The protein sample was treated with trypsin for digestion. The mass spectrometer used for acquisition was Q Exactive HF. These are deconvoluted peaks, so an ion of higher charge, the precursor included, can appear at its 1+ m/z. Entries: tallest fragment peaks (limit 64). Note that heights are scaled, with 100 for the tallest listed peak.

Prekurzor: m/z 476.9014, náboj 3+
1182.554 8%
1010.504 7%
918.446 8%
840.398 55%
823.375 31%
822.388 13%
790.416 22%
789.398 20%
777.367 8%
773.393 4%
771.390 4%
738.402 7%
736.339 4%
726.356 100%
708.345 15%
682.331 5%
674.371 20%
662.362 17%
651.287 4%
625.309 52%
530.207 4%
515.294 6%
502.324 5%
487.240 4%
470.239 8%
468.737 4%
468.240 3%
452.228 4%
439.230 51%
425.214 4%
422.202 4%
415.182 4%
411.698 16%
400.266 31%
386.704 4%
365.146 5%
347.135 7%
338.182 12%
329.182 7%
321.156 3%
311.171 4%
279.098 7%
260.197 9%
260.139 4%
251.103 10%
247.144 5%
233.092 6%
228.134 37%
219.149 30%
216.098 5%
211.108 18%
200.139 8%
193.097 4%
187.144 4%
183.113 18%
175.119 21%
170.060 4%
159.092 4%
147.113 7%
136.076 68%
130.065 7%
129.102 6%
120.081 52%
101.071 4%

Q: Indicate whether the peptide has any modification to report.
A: No reportable modification.

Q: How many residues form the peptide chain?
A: Residues: 12.

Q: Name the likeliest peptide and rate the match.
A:
- FVGDGYQFDPKR (99%)

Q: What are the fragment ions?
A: 175.119 [y1 +R] | 400.266 [y3 +PK] | 515.294 [y4 +D] | 662.362 [y5 +F] | 790.416 [y6 +Q] | 1010.504 [y8 +GY] | 1182.554 [y10 +GD] | 247.144 [b2 +FV] | 773.393 [y6-NH3] | 386.704 [y6-H2O++] | 468.240 [y7-H2O++] | 219.149 [a2] | 101.071 [Imm-Q] | 120.081 [Imm-F] | 136.076 [Imm-Y] | 468.737 [y7-H2O++ 13C]

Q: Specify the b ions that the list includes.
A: b2.

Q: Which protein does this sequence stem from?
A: NADH-quinone oxidoreductase subunit I (nuoI, A0A060HFL4), residues 35 to 46.